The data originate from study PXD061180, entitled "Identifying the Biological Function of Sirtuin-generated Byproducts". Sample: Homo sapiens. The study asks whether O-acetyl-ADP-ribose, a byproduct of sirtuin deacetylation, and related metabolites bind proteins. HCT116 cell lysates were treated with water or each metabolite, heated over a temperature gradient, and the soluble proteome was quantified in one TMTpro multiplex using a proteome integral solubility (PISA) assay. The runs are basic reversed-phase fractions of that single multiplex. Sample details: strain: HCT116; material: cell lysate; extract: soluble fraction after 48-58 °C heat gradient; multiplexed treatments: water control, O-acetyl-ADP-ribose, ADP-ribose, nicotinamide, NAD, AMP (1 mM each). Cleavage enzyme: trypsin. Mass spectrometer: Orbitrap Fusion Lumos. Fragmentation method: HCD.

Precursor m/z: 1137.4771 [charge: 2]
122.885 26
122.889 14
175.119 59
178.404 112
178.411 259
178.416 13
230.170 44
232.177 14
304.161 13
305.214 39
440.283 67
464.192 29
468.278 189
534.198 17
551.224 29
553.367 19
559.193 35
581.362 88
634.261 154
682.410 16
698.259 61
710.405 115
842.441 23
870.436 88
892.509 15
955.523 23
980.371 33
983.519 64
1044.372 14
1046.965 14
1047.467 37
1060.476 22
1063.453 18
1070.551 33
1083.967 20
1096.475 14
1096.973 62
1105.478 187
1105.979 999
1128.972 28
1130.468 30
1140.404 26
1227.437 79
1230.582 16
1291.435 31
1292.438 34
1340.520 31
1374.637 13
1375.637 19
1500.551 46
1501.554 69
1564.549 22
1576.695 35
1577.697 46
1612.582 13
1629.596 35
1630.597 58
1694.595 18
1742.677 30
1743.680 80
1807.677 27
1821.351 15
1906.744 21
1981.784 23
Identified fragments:
y1: 175.119
y2: 304.161
y3: 464.192
y4: 551.224
y5: 698.259
y9: 1044.372
y11: 1291.435
y13: 1564.549
b1: 468.278
b2: 581.362
b3: 710.405
b4: 870.436
b5: 983.519
b6: 1070.551
b7: 1230.582
b9: 1374.637
b11: 1576.695
y4-NH3: 534.198
y5-CH4SO: 634.261
y9-CH4SO: 980.371
y10-CH4SO: 1140.404
y11-CH4SO: 1227.437
y12-CH4SO: 1340.520
y13-CH4SO: 1500.551
y14-CH4SO: 1629.596
y15-CH4SO: 1742.677
a1: 440.283
a2: 553.367
a3: 682.410
a4: 842.441
a5: 955.523
p-CH4SO++: 1105.478
p-NH3++: 1128.972
cleaved tag: 305.214
y11 13C: 1292.438
b9 13C: 1375.637
y13-CH4SO 13C: 1501.554
b11 13C: 1577.697
y14-CH4SO 13C: 1630.597
Hits:
1. (+304.21)-YLEC(+57.02)ISC(+57.02)GSSDM(+15.99)SC(+57.02)ER (confidence 99%)
Error: +0.1 ppm
Intensity explained: 50%
Backbone bonds with an ion: 13 of 15
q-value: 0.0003
Organism: Homo sapiens
Neutral mass: 2272.940 Da